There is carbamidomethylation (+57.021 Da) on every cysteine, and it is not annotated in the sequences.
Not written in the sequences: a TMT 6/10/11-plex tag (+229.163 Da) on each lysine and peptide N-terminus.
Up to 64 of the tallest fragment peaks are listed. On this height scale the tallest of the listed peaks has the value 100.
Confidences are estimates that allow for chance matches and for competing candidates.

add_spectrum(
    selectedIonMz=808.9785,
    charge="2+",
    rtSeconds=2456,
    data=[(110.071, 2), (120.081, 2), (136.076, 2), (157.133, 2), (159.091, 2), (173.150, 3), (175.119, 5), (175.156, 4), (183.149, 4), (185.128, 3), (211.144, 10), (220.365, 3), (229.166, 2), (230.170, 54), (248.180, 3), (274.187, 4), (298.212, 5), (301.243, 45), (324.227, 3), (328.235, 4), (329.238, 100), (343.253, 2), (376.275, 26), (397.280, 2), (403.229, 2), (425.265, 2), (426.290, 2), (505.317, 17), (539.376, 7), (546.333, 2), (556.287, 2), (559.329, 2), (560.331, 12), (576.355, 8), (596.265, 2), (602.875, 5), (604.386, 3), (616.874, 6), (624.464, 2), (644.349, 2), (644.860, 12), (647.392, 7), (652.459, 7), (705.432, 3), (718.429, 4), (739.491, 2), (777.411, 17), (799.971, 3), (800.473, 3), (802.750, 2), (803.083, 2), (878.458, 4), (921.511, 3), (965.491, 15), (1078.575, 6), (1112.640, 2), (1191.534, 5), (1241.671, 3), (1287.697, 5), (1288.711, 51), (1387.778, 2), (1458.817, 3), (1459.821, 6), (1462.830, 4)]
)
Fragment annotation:
183.149,int(PL-28)
211.144,int(PL)
230.170,cleaved tag
301.243,a1
324.227,int(PLI)
329.238,b1
376.275,y1
426.290,b2
505.317,y2
539.376,b3
559.329,y3-17
576.355,y3
624.464,a4
644.860,y10^2
647.392,y4
652.459,b4
718.429,y5
739.491,b5
799.971,p-18^2
800.473,p-18^2+i
878.458,y6
965.491,y7
1078.575,y8
1112.640,b9
1241.671,b10
1288.711,y10
Peptide call: VPLISCAAAEK
Conf.: 99%
Intensity explained: 74%; Backbone bonds with an ion: 10 of 10; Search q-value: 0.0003

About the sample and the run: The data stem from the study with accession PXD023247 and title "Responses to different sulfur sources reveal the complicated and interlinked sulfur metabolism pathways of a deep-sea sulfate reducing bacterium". Organism(s): Oceanidesulfovibrio marinus. The sample was digested using trypsin. Instrument used: Q Exactive Plus. Fragmentation used: HCD.